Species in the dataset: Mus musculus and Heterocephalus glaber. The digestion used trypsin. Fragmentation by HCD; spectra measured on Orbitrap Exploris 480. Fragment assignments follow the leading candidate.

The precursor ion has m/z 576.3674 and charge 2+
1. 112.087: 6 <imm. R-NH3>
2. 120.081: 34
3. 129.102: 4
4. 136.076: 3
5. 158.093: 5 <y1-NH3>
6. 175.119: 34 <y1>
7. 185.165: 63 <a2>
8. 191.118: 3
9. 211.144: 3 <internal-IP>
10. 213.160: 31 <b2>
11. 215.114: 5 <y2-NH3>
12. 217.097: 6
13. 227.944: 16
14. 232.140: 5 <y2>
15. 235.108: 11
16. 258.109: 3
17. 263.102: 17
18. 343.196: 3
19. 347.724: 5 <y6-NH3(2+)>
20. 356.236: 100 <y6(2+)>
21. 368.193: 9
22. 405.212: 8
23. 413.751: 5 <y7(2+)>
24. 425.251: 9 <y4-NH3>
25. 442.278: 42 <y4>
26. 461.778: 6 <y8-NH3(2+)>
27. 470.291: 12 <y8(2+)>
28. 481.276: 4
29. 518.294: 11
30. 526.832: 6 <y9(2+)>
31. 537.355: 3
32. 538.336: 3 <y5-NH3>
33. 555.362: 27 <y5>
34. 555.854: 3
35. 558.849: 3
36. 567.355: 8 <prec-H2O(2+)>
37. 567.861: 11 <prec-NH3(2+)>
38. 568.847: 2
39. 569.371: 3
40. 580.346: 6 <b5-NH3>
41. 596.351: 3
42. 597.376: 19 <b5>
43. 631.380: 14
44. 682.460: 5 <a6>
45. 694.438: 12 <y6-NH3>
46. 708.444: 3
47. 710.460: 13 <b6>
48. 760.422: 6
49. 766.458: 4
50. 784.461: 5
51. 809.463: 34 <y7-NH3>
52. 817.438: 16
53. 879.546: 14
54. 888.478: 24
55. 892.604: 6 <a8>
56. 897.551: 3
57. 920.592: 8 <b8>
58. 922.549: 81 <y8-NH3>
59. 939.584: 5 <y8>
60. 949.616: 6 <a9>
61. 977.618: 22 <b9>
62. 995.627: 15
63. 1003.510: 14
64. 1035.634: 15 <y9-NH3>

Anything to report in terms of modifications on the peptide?
Nope.

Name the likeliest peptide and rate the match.
VILDRIPLGR
ID confidence: confident
Competing matches: none found

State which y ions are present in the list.
y1, y2, y4, y5, y6, y7, y8 and y9.